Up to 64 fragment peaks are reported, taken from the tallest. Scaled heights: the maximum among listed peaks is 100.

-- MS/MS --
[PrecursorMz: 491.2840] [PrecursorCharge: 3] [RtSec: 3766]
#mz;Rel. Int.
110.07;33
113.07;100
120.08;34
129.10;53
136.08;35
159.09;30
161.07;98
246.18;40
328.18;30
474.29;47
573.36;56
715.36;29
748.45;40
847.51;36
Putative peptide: KIAEGTDALVLDVK
Certainty: 90%
Calculated mass: 1470.8294 Da; Explained intensity: 39%; Cleavages seen: 4 of 13; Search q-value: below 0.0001; Residues whose order the peaks leave open: K1-D7, A8-L9, L11-D12, V13-K14
Annotated peaks:
129.10 y1-H2O
246.18 y2
328.18 VLD internal
474.29 y4
573.36 y5
715.36 b7

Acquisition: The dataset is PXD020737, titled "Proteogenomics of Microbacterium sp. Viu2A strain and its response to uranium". In terms of species, the sample is from Microbacterium sp. Enzymatic digestion was performed using trypsin. For these measurements the instrument was Q Exactive HF.